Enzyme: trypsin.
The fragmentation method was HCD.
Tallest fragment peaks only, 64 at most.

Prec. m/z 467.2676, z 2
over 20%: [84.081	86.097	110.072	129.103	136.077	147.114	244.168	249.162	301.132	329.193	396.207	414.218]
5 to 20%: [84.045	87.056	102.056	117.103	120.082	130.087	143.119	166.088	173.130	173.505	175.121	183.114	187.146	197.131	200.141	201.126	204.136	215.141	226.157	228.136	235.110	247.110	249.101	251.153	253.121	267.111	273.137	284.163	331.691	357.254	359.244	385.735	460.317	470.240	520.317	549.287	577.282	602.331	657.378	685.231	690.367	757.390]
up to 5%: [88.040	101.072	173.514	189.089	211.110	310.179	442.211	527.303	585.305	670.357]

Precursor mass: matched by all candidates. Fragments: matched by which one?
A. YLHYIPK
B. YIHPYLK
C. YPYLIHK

YLHYIPK, option A.

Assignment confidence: 99%
Fragment annotation:
86.10: immonium L/I
136.08: immonium Y
414.22: b3
244.17: y2
129.10: y1-H2O
110.07: immonium H
329.19: y5^2
147.11: y1
249.16: a2
84.08: immonium K-NH3
396.21: b3-H2O
301.13: HY internal
130.09: y1-NH3
577.28: b4
657.38: y5
226.16: y2-H2O
385.74: y6^2
357.25: y3
251.15: LH internal
520.32: y4
690.37: b5
273.14: HY-CO internal
549.29: a4
527.30: LHYI internal